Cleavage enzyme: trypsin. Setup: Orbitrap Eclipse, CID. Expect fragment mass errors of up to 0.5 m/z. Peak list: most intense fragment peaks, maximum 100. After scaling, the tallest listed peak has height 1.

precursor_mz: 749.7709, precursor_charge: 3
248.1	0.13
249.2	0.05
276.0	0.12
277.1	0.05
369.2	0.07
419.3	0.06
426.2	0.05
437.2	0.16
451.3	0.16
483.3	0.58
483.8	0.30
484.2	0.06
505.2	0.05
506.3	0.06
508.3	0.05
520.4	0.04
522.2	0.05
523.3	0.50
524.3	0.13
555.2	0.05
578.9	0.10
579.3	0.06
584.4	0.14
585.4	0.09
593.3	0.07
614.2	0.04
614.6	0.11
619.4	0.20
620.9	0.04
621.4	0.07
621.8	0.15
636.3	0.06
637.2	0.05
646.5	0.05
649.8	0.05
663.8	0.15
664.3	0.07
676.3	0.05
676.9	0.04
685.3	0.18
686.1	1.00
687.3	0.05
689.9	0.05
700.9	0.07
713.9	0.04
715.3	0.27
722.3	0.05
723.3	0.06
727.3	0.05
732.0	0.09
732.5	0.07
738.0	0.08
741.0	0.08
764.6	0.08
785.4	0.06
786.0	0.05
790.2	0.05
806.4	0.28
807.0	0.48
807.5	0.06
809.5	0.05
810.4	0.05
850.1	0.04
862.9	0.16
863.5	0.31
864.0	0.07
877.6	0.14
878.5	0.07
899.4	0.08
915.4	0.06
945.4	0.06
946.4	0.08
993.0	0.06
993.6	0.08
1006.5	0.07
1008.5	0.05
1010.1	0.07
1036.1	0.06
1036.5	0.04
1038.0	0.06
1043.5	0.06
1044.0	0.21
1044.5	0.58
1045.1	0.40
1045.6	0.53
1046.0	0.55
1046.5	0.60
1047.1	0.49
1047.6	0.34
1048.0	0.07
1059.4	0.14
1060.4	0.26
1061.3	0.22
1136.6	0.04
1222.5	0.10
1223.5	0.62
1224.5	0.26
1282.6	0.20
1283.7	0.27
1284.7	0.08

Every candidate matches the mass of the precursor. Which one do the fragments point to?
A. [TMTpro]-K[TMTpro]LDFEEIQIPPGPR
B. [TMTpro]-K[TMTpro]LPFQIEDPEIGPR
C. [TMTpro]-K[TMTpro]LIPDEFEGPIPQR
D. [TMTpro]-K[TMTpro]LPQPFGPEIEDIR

Candidate A, [TMTpro]-K[TMTpro]LDFEEIQIPPGPR.

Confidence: 99%
Labelled peaks: 426.2 y4+; 483.3 b3++; 523.3 y5+; 524.3 y5+ isotope; 619.4 y6-NH3+; 621.8 b5++; 636.3 y6+; 686.1 b6++; 764.6 y7+; 807.0 b8++; 863.5 b9++; 877.6 y8+; 878.5 y8+ isotope; 1006.5 y9+; 1282.6 y11+